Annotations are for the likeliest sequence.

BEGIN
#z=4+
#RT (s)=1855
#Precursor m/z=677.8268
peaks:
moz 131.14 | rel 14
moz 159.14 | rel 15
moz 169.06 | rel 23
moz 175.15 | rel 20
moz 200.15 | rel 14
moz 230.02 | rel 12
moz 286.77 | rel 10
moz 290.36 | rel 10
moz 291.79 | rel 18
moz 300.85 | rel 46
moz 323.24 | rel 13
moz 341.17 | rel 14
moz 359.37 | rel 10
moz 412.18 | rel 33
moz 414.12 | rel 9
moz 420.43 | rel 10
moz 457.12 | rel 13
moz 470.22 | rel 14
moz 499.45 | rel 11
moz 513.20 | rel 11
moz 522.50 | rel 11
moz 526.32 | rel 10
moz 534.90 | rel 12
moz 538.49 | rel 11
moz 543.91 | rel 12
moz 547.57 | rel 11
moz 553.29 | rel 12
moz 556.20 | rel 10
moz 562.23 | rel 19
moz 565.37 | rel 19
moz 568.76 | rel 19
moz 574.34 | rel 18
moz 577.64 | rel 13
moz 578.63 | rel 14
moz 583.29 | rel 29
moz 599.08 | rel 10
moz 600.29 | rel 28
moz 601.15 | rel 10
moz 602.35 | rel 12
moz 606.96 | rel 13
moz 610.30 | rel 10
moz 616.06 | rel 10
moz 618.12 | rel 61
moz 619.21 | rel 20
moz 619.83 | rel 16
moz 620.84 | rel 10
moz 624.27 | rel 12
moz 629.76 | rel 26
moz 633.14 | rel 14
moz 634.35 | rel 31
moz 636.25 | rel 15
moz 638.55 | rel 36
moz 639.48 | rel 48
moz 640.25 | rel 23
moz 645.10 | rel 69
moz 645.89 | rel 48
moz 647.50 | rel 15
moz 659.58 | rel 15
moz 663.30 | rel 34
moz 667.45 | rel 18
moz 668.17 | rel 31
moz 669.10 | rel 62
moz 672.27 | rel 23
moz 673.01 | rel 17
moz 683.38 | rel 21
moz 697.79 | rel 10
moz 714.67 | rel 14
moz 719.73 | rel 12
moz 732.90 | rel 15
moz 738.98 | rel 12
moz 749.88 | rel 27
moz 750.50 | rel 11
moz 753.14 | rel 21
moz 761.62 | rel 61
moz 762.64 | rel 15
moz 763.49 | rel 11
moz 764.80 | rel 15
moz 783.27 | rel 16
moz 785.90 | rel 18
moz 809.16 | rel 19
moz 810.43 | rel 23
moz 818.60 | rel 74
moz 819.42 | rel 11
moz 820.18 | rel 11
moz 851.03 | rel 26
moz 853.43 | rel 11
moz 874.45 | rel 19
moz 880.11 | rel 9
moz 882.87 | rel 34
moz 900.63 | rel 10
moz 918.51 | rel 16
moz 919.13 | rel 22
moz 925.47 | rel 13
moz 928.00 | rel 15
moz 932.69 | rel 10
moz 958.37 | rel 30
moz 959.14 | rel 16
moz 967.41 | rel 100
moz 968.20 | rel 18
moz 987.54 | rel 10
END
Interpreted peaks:
y17^2+ 967.41
y14^2+ or y22^3+ 818.60
y17^3+ 645.10
y13^2+ 761.62
y10^2+ 618.12
y15^2+ 882.87
y5 668.17
y1 175.15
b6 574.34
y16^2+ 918.51
y12^2+ 732.90
b2 159.14
a2 131.14
y4 553.29
b6-H2O 556.20
b5 414.12
Peptide matches:
- GTPASC[+57.0215]TTPAENGMVVHTQTDKLHR (prob. 99%)
Mods: carbamidomethylation on C6 | Elemental formula: C111H182N36O39S2 | Monoisotopic mass: 2707.2806 Da | From protein: Formate dehydrogenase subunit alpha (BK022_05315, A0A1S1P3A3) | Taxon: Methylorubrum extorquens | Precursor neutral mass: 2707.278 Da | Stretches of unproven order: G1-T2, P3-S5, E11-N12, M14-V15, V16-T20, K22-H24

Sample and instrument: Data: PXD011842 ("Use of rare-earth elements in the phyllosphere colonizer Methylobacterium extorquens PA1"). Species: Methylorubrum extorquens PA1. Recorded for this sample: strain: PA1; material: bacterial cells; setting: in planta (Arabidopsis thaliana phyllosphere). Peptides were generated by digestion with trypsin. Acquired on Orbitrap Fusion with HCD. Fragments were measured at unit resolution, so match them within 0.5 m/z.